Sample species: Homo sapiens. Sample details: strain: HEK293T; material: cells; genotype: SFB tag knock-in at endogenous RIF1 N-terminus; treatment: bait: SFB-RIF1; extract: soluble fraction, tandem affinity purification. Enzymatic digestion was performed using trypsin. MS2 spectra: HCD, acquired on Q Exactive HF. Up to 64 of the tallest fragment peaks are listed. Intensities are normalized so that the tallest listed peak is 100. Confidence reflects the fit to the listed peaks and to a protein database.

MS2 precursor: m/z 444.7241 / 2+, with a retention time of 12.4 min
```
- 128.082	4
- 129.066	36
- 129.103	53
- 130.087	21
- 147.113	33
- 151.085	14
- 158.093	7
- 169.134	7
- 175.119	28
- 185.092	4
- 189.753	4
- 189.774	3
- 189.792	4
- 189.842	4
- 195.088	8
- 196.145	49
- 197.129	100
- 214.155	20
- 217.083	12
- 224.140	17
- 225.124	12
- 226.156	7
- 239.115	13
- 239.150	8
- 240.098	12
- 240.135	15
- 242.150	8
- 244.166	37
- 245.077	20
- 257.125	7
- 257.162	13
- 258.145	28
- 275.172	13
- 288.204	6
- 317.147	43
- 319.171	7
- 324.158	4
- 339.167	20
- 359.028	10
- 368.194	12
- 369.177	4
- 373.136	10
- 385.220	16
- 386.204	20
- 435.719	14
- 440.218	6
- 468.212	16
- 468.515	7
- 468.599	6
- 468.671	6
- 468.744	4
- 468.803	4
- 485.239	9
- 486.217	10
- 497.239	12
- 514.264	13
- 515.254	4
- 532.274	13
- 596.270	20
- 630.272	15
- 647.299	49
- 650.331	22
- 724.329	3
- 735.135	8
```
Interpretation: QIDEQQK [99%]
Elemental formula: C36H61N11O15 | Precursor error: -1.4 ppm | Explained intensity: 44% | Bonds covered: 5 of 6 | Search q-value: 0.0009 | Observed mass: 887.434 Da | Order taken from the database: Q1-I2
Assignments: 129.103 y1-H2O, 130.087 y1-NH3, 147.113 y1, 214.155 a2, 224.140 b2-H2O, 225.124 b2-NH3, 242.150 b2, 257.162 y2-H2O, 258.145 y2-NH3, 275.172 y2, 324.158 y5^2, 339.167 b3-H2O, 373.136 int(DEQ), 385.220 y3-H2O, 386.204 y3-NH3, 435.719 precursor-H2O^2, 468.212 b4-H2O, 486.217 b4, 514.264 y4-H2O, 532.274 y4, 596.270 b5-H2O, 630.272 y5-NH3, 647.299 y5, 724.329 b6-H2O